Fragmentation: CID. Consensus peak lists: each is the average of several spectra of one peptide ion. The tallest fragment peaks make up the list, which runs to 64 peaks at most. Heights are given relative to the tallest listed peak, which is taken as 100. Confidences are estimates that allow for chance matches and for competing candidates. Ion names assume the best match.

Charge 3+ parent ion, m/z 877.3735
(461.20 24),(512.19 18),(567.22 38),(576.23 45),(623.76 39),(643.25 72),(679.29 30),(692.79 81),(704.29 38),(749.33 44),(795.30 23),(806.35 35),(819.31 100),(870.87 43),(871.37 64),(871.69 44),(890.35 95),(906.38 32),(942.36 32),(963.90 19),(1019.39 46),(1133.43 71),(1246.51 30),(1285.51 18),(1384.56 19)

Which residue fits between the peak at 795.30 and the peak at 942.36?
Observed difference: 147.06. Matching residue: phenylalanine (F). Residue mass: 147.07.

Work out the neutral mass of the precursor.
Taking the proton mass 1.00728 off the m/z and then multiplying by 3 gives 2629.099 Da.

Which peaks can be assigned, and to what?
y(4): 461.20
y(5) +D: 576.23
y(6) +Q: 704.29
y(7) +D: 819.31
y(8) +A: 890.35
y(9) +E: 1019.39
y(10) +N: 1133.43
y(10)(2+): 567.22
y(11) +I: 1246.51
y(11)(2+): 623.76
b(4): 512.19
b(7) +PDA: 795.30
b(8) +F: 942.36
b(11) +LDD: 1285.51
b(11)(2+): 643.25
b(12) +V: 1384.56
b(12)(2+): 692.79
b(13)(2+) +I: 749.33
b(14)(2+) +N: 806.35
b(15)(2+) +E: 870.87
b(16)(2+) +A: 906.38
b(17)(2+) +D: 963.90
precursor-NH3(3+): 871.69
b(15)(2+) iso1: 871.37

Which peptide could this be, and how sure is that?
  EHNMPDAFLDDVINEADQDNDGR 0.99